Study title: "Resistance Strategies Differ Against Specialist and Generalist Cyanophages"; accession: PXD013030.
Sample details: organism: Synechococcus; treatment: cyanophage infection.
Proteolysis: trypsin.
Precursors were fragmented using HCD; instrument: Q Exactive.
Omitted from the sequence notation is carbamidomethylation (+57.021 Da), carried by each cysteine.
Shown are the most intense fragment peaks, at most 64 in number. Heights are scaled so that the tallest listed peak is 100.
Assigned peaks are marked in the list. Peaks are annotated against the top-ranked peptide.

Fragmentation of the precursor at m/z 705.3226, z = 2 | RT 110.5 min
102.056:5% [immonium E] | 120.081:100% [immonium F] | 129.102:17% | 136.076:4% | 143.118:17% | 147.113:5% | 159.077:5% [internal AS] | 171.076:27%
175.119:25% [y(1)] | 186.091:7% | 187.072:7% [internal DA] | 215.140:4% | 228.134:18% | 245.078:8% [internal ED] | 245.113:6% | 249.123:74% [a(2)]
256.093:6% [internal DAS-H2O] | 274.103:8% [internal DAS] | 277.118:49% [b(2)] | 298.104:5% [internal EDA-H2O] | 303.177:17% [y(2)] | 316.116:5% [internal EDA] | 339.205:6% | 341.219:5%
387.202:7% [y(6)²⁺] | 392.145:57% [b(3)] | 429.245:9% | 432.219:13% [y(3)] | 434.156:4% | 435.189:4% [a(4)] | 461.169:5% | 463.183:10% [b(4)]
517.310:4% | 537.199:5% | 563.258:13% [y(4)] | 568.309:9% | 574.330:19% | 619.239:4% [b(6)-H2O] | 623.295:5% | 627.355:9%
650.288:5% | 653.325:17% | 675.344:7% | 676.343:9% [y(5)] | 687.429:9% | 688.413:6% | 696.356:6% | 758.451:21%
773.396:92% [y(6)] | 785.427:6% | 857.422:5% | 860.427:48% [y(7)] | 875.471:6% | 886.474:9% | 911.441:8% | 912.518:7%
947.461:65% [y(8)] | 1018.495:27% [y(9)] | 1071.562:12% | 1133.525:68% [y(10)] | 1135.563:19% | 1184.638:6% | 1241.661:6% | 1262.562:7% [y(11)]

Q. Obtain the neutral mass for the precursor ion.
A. In daltons, 1408.631, from (m/z − 1.00728) × 2.

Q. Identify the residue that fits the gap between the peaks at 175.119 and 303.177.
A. With a residue mass of 128.059, glutamine (Q) matches the gap of 128.058.

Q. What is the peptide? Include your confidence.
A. FEDASSPLMEQR
Est. probability: 99%

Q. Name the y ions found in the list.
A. y1, y2, y3, y4, y5, y6, y7, y8, y9, y10 and y11.

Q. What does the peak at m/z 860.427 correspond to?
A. At m/z 860.427: y(7), corresponding to the last 7 residues (SPLMEQR), charge 1+.

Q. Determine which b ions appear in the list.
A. b2, b3 and b4.

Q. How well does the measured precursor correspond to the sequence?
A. The computed m/z is 705.3219; the error is therefore +1.0 ppm.